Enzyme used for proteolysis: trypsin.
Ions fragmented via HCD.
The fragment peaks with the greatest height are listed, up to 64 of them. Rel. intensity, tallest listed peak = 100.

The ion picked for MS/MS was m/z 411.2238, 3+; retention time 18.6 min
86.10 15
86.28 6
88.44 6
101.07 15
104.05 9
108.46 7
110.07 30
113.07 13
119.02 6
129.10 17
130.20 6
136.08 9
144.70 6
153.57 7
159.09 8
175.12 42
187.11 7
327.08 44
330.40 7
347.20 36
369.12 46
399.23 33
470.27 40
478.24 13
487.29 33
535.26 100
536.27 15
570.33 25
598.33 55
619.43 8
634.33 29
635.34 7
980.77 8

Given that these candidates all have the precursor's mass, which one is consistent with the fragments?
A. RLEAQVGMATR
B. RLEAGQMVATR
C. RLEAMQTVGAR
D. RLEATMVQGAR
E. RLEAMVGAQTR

Candidate A.

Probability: 99%
Assigned peaks: 86.10 = Imm-L/I, 101.07 = Imm-Q, 104.05 = Imm-M, 175.12 = y1, 347.20 = y3, 399.23 = b3, 470.27 = b4, 478.24 = y4, 535.26 = y5, 570.33 = a5, 598.33 = b5, 634.33 = y6